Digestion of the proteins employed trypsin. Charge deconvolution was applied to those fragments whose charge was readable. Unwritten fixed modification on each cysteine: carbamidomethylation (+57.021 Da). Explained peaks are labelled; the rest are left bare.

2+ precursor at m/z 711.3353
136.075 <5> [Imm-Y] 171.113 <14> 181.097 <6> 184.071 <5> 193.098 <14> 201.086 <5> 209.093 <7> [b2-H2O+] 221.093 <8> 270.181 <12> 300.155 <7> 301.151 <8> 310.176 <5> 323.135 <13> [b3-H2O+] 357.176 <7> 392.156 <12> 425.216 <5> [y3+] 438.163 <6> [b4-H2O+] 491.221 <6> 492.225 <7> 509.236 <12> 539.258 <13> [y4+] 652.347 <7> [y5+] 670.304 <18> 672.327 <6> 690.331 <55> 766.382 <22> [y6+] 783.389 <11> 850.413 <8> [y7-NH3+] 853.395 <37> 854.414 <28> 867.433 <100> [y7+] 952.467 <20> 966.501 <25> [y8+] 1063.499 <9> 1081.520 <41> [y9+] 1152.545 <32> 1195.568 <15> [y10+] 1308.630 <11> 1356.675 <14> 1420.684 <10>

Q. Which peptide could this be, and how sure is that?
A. EPNN[Deamidated]VTNLNSYR - 98%